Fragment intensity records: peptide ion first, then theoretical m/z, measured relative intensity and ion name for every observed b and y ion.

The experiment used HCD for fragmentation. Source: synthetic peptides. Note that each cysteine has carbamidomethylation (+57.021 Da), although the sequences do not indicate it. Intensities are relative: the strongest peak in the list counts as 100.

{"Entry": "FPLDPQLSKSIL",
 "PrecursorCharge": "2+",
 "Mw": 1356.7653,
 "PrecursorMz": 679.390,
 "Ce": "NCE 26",
 "Mz": [132.102, 245.128, 245.186, 332.218, 358.213, 443.274, 460.313, 473.239, 500.787, 513.785, 547.345, 557.301, 570.292, 605.856, 613.843, 660.429, 698.351, 788.488, 811.435, 885.540, 898.467, 1000.567, 1026.562, 1113.651, 1210.704, 1226.678],
 "intensity": [5, 27, 11, 3, 15, 16, 8, 100, 2, 4, 15, 44, 2, 69, 42, 7, 10, 2, 24, 89, 15, 20, 15, 22, 3, 2],
 "ion": ["y1", "b2", "y2", "y3", "b3", "y8^2", "y4", "b4", "y9^2", "b9^2", "y5", "b10^2", "b5", "y11^2", "b11^2", "y6", "b6", "y7", "b7", "y8", "b8", "y9", "b9", "y10", "y11", "b11"]}

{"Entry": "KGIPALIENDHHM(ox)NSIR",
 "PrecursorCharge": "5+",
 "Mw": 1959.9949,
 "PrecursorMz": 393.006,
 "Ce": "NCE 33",
 "Mz": [175.119, 186.124, 198.634, 288.203, 299.208, 375.235, 387.190, 396.261, 455.719, 461.214, 467.298, 468.779, 489.278, 513.233, 570.254, 580.382, 634.775, 636.313, 691.318, 773.372, 910.431],
 "intensity": [69, 12, 1, 24, 100, 12, 10, 43, 26, 4, 55, 2, 21, 6, 16, 6, 31, 11, 11, 11, 1],
 "ion": ["y1", "b2", "b4^2", "y2", "b3", "y3", "y6^2", "b4", "y7^2", "y11^3", "b5", "b9^2", "y4", "y8^2", "y9^2", "b6", "y10^2", "y5", "y11^2", "y6", "y7"]}

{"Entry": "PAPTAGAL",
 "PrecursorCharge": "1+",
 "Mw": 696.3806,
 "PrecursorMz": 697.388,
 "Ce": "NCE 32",
 "Mz": [132.102, 169.097, 203.139, 260.160, 266.150, 331.198, 367.198, 432.245, 438.235, 495.256, 529.298, 566.293, 600.335],
 "intensity": [1, 15, 4, 3, 4, 9, 14, 5, 11, 11, 100, 17, 11],
 "ion": ["y1", "b2", "y2", "y3", "b3", "y4", "b4", "y5", "b5", "b6", "y6", "b7", "y7"]}

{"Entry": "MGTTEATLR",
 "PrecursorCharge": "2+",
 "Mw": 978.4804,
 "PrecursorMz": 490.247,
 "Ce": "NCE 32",
 "Mz": [175.119, 189.069, 288.203, 290.117, 345.693, 389.251, 396.217, 460.288, 589.330, 690.378, 791.426, 848.447],
 "intensity": [15, 33, 6, 16, 5, 16, 1, 57, 66, 71, 36, 100],
 "ion": ["y1", "b2", "y2", "b3", "y6^2", "y3", "y7^2", "y4", "y5", "y6", "y7", "y8"]}

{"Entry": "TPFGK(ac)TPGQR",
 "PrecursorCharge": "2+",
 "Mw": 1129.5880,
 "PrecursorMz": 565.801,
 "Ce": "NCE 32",
 "Mz": [175.119, 199.108, 346.176, 360.199, 364.706, 403.198, 457.252, 466.751, 515.277, 558.299, 573.303, 674.351, 728.405, 785.426, 932.495, 1029.548],
 "intensity": [7, 23, 11, 3, 2, 6, 61, 15, 100, 43, 8, 5, 17, 93, 72, 6],
 "ion": ["y1", "b2", "b3", "y3", "y6^2", "b4", "y4", "y8^2", "y9^2", "y5", "b5", "b6", "y6", "y7", "y8", "y9"]}

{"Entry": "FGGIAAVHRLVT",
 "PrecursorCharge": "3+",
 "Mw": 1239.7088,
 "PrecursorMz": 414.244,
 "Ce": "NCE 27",
 "Mz": [110.071, 205.097, 219.134, 262.119, 313.193, 362.727, 375.203, 398.245, 433.764, 446.240, 455.256, 488.319, 490.306, 511.798, 517.277, 518.817, 547.327, 625.378, 724.446, 795.484, 866.521],
 "intensity": [4, 45, 6, 12, 31, 13, 1, 19, 55, 2, 4, 30, 8, 3, 2, 31, 100, 42, 25, 28, 27],
 "ion": ["H immonium", "b2", "y2", "b3", "y5^2", "y6^2", "b4", "y7^2", "y8^2", "b5", "b9^2", "y4", "y9^2", "b10^2", "b6", "y10^2", "y11^2", "y5", "y6", "y7", "y8"]}

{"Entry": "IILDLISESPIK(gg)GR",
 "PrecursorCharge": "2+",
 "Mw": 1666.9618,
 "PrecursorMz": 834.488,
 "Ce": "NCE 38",
 "Mz": [175.119, 227.175, 232.140, 340.259, 455.286, 474.278, 568.370, 587.362, 684.415, 771.447, 900.490, 987.522, 1100.606, 1213.690, 1328.717, 1441.801],
 "intensity": [7, 38, 7, 4, 39, 3, 6, 2, 24, 38, 17, 100, 45, 18, 18, 16],
 "ion": ["y1", "b2", "y2", "b3", "b4", "y3", "b5", "y4", "y5", "y6", "y7", "y8", "y9", "y10", "y11", "y12"]}

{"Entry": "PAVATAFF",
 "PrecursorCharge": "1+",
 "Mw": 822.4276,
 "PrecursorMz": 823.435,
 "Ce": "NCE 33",
 "Mz": [166.086, 169.097, 268.166, 313.155, 339.203, 384.192, 440.250, 485.239, 511.287, 556.277, 655.345, 658.356],
 "intensity": [2, 54, 100, 23, 95, 2, 50, 4, 75, 5, 3, 32],
 "ion": ["y1", "b2", "b3", "y2", "b4", "y3", "b5", "y4", "b6", "y5", "y6", "b7"]}

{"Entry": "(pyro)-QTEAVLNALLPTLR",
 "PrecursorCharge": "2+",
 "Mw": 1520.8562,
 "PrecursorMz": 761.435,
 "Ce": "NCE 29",
 "Mz": [175.119, 213.087, 288.203, 342.130, 413.167, 486.303, 512.235, 599.388, 625.319, 712.472, 783.509, 810.399, 897.552, 923.483, 1010.636, 1109.704],
 "intensity": [13, 3, 9, 29, 94, 100, 63, 41, 19, 37, 28, 78, 71, 10, 83, 10],
 "ion": ["y1", "b2", "y2", "b3", "b4", "y4", "b5", "y5", "b6", "y6", "y7", "b8", "y8", "b9", "y9", "y10"]}

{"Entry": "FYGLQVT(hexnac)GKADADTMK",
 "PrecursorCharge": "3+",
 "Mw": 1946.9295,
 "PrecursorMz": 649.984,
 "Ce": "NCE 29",
 "Mz": [147.113, 278.153, 311.139, 368.160, 379.201, 481.245, 565.265, 609.303, 692.343, 708.372, 751.329, 819.406, 936.445],
 "intensity": [42, 9, 78, 100, 48, 13, 40, 43, 11, 12, 44, 33, 62],
 "ion": ["y1", "y2", "b2", "b3", "y3", "b4", "y5", "b5", "b11^2", "b6", "y7", "y14^2", "y9"]}

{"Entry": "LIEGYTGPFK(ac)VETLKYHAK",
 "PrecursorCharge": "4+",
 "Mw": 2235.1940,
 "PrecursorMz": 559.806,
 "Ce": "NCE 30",
 "Mz": [147.113, 218.150, 227.175, 355.209, 356.218, 413.239, 430.753, 495.274, 501.617, 518.272, 520.624, 544.809, 554.307, 576.303, 629.861, 646.367, 703.396, 708.377, 734.372, 751.922, 759.451, 780.433, 830.956, 860.499, 912.488, 940.999, 941.503, 989.541, 1088.610],
 "intensity": [14, 8, 29, 7, 2, 7, 3, 7, 100, 14, 27, 24, 12, 7, 43, 12, 55, 7, 10, 89, 6, 90, 30, 9, 3, 9, 13, 18, 18],
 "ion": ["y1", "y2", "b2", "y3", "b3", "b4", "y7^2", "y8^2", "y12^3", "y4", "y13^3", "y9^2", "y14^3", "b5", "y10^2", "y5", "y11^2", "y18^3", "b7", "y12^2", "y6", "y13^2", "y14^2", "y7", "y15^2", "y16^2", "b16^2", "y8", "y9"]}

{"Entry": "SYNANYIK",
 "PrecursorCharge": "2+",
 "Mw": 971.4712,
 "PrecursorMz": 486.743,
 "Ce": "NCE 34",
 "Mz": [147.113, 251.103, 260.197, 365.146, 423.260, 537.303, 608.340, 722.383, 885.446],
 "intensity": [29, 23, 25, 4, 22, 19, 31, 100, 4],
 "ion": ["y1", "b2", "y2", "b3", "y3", "y4", "y5", "y6", "y7"]}

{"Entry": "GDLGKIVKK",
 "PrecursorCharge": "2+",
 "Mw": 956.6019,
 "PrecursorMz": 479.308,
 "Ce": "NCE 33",
 "Mz": [147.113, 173.056, 275.208, 286.140, 308.231, 336.742, 343.161, 374.276, 393.284, 450.797, 471.256, 487.360, 584.340, 615.455, 672.477, 683.409, 785.561, 811.504],
 "intensity": [100, 17, 44, 28, 5, 14, 15, 27, 75, 16, 20, 33, 44, 17, 96, 37, 18, 6],
 "ion": ["y1", "b2", "y2", "b3", "y5^2", "y6^2", "b4", "y3", "y7^2", "y8^2", "b5", "y4", "b6", "y5", "y6", "b7", "y7", "b8"]}

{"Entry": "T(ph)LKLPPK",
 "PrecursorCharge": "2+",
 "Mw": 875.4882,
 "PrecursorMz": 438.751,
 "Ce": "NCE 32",
 "Mz": [147.113, 244.166, 291.702, 341.218, 348.244, 454.302, 536.284, 582.397, 695.481],
 "intensity": [24, 34, 7, 100, 2, 37, 4, 23, 12],
 "ion": ["y1", "y2", "y5^2", "y3", "y6^2", "y4", "b4", "y5", "y6"]}